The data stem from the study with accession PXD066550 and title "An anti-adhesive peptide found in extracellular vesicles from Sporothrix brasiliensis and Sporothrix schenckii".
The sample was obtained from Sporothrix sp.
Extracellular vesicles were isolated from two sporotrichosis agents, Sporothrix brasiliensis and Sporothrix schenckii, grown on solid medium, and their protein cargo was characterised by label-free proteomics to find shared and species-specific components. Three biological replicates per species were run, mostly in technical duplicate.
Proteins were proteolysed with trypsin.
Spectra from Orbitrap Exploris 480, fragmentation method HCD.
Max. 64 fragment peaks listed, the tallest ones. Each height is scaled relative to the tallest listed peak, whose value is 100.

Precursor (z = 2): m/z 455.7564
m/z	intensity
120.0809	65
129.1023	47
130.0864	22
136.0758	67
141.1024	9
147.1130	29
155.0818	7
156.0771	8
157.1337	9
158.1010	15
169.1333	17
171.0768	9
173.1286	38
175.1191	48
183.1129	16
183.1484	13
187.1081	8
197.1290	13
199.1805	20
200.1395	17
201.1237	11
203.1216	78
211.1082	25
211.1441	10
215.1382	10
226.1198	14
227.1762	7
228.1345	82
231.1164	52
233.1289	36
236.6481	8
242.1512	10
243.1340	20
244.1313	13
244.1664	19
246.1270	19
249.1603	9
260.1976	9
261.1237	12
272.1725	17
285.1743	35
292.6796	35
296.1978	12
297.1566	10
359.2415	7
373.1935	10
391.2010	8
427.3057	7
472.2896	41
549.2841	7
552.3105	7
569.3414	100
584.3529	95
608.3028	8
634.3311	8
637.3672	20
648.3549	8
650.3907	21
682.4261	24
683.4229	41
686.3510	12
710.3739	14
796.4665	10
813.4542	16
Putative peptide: PYAATFIK
Estimated confidence: 50%
Alternative assignments: something else, probability 50%
Identified fragments:
120.0809 → Imm-F
129.1023 → y1-H2O
130.0864 → y1-NH3
136.0758 → Imm-Y
147.1130 → y1
233.1289 → a2
260.1976 → y2
261.1237 → b2
650.3907 → y6
813.4542 → y7